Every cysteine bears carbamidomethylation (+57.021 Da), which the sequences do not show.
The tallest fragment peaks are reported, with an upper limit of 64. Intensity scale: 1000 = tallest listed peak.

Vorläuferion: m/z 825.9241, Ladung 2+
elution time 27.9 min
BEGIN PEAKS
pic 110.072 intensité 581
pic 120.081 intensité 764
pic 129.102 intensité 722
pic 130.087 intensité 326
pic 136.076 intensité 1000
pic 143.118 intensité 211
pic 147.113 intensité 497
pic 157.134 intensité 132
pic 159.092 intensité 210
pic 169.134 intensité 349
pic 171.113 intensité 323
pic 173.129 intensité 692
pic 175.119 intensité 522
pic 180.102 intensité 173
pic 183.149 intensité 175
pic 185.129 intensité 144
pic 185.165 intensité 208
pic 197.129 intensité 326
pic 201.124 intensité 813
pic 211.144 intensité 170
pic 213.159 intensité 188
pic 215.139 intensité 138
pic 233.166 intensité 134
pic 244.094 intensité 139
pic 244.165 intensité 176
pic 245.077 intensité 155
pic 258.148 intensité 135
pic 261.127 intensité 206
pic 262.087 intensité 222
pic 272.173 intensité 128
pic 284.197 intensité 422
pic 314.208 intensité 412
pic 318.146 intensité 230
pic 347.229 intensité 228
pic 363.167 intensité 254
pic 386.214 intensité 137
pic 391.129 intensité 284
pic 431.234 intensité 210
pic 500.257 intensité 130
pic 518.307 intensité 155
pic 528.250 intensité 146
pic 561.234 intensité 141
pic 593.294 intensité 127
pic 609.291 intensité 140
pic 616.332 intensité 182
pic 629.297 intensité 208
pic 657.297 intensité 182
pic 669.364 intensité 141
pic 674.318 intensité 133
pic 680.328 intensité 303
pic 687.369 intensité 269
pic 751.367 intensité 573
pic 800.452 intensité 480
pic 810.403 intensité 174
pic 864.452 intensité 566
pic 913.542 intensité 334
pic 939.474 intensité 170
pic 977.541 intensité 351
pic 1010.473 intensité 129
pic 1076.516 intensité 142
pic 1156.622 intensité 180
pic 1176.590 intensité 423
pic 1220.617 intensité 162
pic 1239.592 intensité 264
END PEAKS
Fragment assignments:
* 147.113 = y(1) +K
* 347.229 = y(3) +TV
* 609.291 = y(5) +M[Oxidation]D
* 680.328 = y(6) +A
* 751.367 = y(7) +A
* 864.452 = y(8) +L
* 977.541 = y(9) +I
* 1220.617 = y(11) +NE
* 171.113 = b(2) +IG
* 284.197 = b(3) +L
* 431.234 = b(4) +M[Oxidation]
* 674.318 = b(6) +NE
* 129.102 = y(1)-18
* 130.087 = y(1)-17
* 616.332 = y(6)-64
* 687.369 = y(7)-64
* 800.452 = y(8)-64
* 913.542 = y(9)-64
* 1156.622 = y(11)-64
* 528.250 = b(5)-17
* 657.297 = b(6)-17
* 143.118 = a(2)
* 318.146 = int. GLM[Oxidation]
* 391.129 = int. M[Oxidation]NE
Best match: IGLM[Oxidation]NEILAAM[Oxidation]DTVK (0.99)
Elemental formula: C70H123N17O24S2 | Monoisotopic mass: 1649.8368 Da | Precursor error: -1.9 ppm | Matched intensity: 41% | Backbone bonds with an ion: 10 of 14

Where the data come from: Enzymatic digestion was performed using trypsin. The experiment used Q Exactive as its mass spectrometer.